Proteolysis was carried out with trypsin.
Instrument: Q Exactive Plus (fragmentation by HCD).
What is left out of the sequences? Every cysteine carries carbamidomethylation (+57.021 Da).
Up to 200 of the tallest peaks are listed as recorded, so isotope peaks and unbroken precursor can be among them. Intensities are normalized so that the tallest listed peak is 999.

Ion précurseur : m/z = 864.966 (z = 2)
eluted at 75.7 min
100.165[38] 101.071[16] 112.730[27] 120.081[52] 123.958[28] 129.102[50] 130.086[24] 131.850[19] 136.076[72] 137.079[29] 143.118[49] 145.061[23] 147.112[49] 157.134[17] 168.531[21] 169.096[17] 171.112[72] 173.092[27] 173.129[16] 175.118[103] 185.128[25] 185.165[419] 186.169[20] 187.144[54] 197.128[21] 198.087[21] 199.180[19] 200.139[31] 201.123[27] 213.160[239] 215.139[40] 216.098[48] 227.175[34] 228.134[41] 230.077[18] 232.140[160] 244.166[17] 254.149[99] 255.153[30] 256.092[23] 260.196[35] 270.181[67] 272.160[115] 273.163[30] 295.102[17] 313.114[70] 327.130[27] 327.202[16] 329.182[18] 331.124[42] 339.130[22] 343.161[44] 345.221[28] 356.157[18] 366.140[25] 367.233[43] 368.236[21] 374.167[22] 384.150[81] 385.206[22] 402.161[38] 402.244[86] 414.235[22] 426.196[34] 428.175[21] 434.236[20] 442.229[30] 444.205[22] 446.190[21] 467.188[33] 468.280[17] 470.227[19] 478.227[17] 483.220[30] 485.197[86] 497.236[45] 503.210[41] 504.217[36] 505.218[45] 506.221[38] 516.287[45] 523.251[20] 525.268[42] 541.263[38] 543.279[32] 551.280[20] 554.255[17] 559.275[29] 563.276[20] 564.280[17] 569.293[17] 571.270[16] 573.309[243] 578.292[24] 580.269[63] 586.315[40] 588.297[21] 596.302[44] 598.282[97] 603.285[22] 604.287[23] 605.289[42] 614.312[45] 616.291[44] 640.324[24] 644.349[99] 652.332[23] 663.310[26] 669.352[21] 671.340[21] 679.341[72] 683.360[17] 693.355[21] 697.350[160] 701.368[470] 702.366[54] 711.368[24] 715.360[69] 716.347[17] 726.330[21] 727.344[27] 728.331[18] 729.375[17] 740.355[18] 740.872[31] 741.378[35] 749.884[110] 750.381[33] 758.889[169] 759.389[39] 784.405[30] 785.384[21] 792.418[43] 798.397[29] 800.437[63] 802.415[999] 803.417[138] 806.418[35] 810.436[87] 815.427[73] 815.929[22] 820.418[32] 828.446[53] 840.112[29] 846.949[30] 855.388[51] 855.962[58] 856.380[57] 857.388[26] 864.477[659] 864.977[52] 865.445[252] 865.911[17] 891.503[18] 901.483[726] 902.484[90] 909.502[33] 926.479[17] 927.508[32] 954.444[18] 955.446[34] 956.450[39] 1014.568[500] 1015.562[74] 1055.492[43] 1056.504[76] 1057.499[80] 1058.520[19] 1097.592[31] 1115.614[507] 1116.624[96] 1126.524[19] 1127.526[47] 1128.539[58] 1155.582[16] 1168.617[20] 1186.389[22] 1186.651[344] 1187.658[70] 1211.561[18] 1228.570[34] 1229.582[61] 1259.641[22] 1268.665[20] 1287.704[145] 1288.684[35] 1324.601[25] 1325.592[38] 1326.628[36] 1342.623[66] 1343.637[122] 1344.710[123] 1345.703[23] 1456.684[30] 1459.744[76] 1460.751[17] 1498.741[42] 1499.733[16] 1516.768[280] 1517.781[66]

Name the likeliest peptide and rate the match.
VLGN(deam)GTATLVTGAGNGIGR (confident, 99%)

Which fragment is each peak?
143.118 [LG-CO internal] | 171.112 [LG internal] | 173.092 [TA internal] | 173.129 [VT-CO internal] | 175.118 [y1] | 185.165 [a2] | 186.169 [a2 13C] | 187.144 [TL-CO internal] | 197.128 [TL-H2O internal] | 201.123 [VT internal] | 213.160 [b2] | 215.139 [TL internal] | 228.134 [GIG internal] | 230.077 [GN(deam)G internal] | 232.140 [y2] | 270.181 [b3] | 329.182 [VTGA internal] | 331.124 [GN(deam)GT internal] | 343.161 [LGN(deam)G internal] | 345.221 [y3] | 385.206 [b4] | 402.244 [y4] | 414.235 [a5] | 442.229 [b5] | 516.287 [y5] | 525.268 [b6-H2O] | 543.279 [b6] | 573.309 [y6] | 586.315 [a7] | 596.302 [b7-H2O] | 614.312 [b7] | 644.349 [y7] | 697.350 [b8-H2O] | 701.368 [y8] | 702.366 [y8 13C] | 715.360 [b8] | 749.884 [y17-H2O²⁺] | 750.381 [y17-H2O²⁺ 13C] | 758.889 [y17²⁺] | 759.389 [y17²⁺ 13C] | 784.405 [y9-H2O] | 785.384 [y9-NH3] | 802.415 [y9] | 803.417 [y9 13C] | 806.418 [y18-H2O²⁺] | 810.436 [b9-H2O] | 815.427 [y18²⁺] | 815.929 [y18²⁺ 13C] | 828.446 [b9] | 855.962 [precursor-H2O²⁺] | 901.483 [y10] | 902.484 [y10 13C] | 909.502 [b10-H2O] | 927.508 [b10] | 1014.568 [y11] | 1015.562 [y11 13C] | 1115.614 [y12] | 1116.624 [y12 13C] | 1186.651 [y13] | 1187.658 [y13 13C] | 1287.704 [y14] | 1344.710 [y15] | 1345.703 [y15 13C] | 1459.744 [y16] | 1460.751 [y16 13C] | 1516.768 [y17] | 1517.781 [y17 13C]

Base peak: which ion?
m/z 802.415 is assigned as y9, that is, the last 9 residues (TGAGNGIGR), charge 1+.

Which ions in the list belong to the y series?
y1, y2, y3, y4, y5, y6, y7, y8, y9, y10, y11, y12, y13, y14, y15, y16, y17 and y18.